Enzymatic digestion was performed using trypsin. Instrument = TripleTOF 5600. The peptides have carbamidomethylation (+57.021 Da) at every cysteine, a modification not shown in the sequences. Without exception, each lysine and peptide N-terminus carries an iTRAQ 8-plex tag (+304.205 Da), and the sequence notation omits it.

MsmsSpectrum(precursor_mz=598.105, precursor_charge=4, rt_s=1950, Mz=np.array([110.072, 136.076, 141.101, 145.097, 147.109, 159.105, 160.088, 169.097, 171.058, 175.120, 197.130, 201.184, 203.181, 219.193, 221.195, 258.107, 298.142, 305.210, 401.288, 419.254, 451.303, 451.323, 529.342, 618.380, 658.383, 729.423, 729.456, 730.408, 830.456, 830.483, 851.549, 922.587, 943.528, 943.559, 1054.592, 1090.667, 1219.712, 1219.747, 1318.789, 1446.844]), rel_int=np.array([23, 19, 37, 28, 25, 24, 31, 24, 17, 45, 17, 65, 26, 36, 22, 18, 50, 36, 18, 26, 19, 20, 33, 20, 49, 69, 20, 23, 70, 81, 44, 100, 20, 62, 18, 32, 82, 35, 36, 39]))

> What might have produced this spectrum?
NKAPAEVQITAEQLLR
Confidence in the match: confident, 99%

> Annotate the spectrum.
141.101 internal AP-CO; 169.097 internal AP; 175.120 y1; 258.107 internal EQ; 305.210 intact tag; 401.288 y3; 419.254 b1; 529.342 y4; 658.383 y5; 729.423 y6; 830.483 y7; 851.549 b2; 922.587 b3; 943.559 y8; 1054.592 y9-NH3; 1090.667 b5; 1219.712 b6; 1318.789 b7; 1446.844 b8

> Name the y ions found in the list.
y1, y3, y4, y5, y6, y7 and y8.

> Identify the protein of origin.
Crooked neck-like protein 1 (Crnkl1, P63154), residues 20 to 35.